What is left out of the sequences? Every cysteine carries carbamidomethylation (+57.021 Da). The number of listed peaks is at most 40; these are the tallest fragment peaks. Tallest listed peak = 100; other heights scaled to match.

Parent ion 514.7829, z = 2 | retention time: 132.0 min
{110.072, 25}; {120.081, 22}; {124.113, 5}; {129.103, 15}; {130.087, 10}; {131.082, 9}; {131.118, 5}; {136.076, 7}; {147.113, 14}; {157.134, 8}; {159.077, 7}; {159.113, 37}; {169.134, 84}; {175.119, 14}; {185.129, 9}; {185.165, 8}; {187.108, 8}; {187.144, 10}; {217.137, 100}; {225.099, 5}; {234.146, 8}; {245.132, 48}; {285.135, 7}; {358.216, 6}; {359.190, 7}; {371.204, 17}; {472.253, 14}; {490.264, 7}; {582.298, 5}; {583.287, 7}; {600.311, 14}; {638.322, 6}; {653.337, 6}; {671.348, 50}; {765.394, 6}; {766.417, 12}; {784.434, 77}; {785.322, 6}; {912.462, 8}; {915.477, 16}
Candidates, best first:
- LMLAQTHSK [0.99]
Chemical formula: C44H77N13O13S
Monoisotopic mass: 1027.5485 Da
Precursor error: +2.7 ppm
Bond coverage: 8 of 8
Measured neutral mass: 1027.551 Da
Interpreted peaks:
ion	m/z
y1	147.113
y2	234.146
y3	371.204
y4	472.253
y5	600.311
y6	671.348
y7	784.434
y8	915.477
b2	245.132
b3	358.216
y1-H2O	129.103
y1-NH3	130.087
y5-H2O	582.298
y5-NH3	583.287
y6-H2O	653.337
y7-H2O	766.417
a2	217.137
int(LA-CO)	157.134
int(LA)	185.129
int(HS)	225.099
imm. H	110.072

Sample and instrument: Organism: Homo sapiens. Sample conditions: strain: HEK293T; material: cells; method: Q Exactive, data-dependent MS/MS. For these spectra the fragmentation method was HCD.